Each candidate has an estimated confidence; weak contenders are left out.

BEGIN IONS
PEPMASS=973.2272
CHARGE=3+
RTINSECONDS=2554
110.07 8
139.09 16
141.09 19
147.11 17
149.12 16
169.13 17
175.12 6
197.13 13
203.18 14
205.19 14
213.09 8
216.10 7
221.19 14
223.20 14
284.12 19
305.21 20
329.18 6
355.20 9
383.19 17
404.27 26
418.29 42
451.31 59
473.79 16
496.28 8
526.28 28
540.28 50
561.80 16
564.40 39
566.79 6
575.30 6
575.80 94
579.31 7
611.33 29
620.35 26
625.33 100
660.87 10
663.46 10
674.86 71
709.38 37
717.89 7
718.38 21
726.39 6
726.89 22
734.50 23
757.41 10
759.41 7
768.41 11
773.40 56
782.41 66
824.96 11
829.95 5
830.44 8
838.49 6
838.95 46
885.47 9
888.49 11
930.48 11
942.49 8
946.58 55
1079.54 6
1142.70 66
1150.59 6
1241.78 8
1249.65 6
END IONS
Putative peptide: [+304.2054]-VTDHQGHAVVSQLVPVPDAVLK[+304.2054]
Assignment confidence: high, 99%
Other contenders: none close
Modifications: an iTRAQ 8-plex tag on the N-terminus and an iTRAQ 8-plex tag on K22
Precursor error: -1.7 ppm
Intensity explained: 73%
Bond coverage: 18 of 21
Source protein: Alpha-mannosidase (C7M84_021358, A0A3R7QZR3)
Taxon: Penaeus vannamei
Residues the ladder does not order: T2-D3, P15-V16, P17-D18
Peak assignments:
- y1, 451.31
- y2, 564.40
- y3, 663.46
- y4, 734.50
- y6, 946.58
- y6^2, 473.79
- y8, 1142.70
- y9, 1241.78
- b1, 404.27
- b3, 620.35
- b4, 757.41
- b5, 885.47
- b6, 942.49
- b7, 1079.54
- b7^2, 540.28
- b8, 1150.59
- b8^2, 575.80
- b9, 1249.65
- b9^2, 625.33
- b10^2, 674.86
- b11^2, 718.38
- b12^2, 782.41
- b13^2, 838.95
- b14^2, 888.49
- b8-H2O^2, 566.79
- b11-H2O^2, 709.38
- b12-H2O^2, 773.40
- b13-H2O^2, 829.95
- b13-NH3^2, 830.44
- internal VP-CO, 169.13
- internal VP, 197.13
- internal PD, 213.09
- internal SQ, 216.10
- internal PDA, 284.12
- internal SQL, 329.18
- internal VPDA, 383.19
- internal PVPDAV, 579.31
- H immonium, 110.07

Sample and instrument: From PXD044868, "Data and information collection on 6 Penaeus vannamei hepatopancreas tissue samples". The origin of the sample is Penaeus vannamei. The sample: material: hepatopancreas; treatment: white spot syndrome virus infection; time: 12 h post infection. Digestion protease: trypsin. The mass spectrometer used for acquisition was Q Exactive HF.